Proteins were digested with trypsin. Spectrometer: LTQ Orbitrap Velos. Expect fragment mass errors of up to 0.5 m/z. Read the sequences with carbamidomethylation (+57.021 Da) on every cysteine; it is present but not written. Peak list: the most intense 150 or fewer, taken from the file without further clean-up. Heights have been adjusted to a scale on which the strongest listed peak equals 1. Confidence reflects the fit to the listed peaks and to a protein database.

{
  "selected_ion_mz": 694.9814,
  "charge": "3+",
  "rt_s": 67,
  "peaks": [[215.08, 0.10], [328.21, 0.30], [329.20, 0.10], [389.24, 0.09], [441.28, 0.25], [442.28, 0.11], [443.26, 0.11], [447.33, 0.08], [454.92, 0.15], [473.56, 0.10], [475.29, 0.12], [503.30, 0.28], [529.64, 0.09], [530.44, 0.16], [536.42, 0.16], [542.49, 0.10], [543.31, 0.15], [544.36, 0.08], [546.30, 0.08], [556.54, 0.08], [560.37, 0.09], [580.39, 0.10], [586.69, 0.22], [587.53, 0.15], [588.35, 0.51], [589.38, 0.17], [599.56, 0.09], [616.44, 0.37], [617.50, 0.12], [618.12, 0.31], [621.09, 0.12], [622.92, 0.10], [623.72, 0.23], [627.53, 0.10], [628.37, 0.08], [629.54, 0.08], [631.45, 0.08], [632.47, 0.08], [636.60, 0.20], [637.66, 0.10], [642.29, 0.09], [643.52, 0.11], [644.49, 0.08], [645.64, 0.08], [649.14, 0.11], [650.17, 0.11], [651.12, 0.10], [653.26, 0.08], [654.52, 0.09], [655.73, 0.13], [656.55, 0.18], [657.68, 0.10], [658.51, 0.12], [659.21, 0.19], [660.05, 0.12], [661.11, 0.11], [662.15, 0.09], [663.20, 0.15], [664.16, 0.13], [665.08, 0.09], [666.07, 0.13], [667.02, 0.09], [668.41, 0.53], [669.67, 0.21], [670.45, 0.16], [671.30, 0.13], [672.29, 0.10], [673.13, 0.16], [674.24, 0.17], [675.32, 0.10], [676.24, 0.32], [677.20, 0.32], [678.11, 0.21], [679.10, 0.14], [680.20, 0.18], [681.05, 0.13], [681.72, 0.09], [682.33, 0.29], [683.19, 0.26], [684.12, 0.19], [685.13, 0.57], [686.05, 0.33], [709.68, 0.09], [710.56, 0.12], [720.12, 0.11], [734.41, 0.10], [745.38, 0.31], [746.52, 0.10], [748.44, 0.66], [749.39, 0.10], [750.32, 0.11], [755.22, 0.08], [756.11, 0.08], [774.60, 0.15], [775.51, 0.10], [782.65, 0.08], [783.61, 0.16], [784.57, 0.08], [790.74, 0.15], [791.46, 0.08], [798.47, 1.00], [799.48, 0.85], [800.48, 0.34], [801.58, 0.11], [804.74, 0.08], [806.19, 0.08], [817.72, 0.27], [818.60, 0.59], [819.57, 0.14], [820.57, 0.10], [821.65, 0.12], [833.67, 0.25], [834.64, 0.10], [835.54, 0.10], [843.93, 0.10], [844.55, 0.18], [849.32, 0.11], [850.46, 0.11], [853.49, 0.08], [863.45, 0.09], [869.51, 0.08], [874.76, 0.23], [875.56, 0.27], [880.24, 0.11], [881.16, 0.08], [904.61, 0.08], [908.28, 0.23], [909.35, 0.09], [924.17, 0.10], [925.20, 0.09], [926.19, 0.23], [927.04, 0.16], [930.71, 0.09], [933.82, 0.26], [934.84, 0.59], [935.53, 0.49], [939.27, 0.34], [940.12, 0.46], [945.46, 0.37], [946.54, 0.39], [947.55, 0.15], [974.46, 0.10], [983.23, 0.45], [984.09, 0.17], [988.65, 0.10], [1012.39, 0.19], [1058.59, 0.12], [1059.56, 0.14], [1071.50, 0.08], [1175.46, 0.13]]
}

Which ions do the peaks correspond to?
[(389.24, "y3"), (503.30, "y4"), (616.44, "y5"), (745.38, "y6"), (1071.50, "y8"), (536.42, "y8 2+"), (618.12, "y9 2+"), (668.41, "y10 2+"), (804.74, "y12 2+"), (934.84, "y14 2+"), (215.08, "b2"), (475.29, "b4"), (849.32, "b7"), (1012.39, "b8"), (1175.46, "b9"), (734.41, "b11 2+"), (447.33, "a4"), (588.35, "b5 or b9 2+"), (748.44, "b6 or y11 2+"), (617.50, "y5 13C"), (746.52, "y6 13C")]

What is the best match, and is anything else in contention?
VDPYLCTYYYEINNQK (prob. 0.99)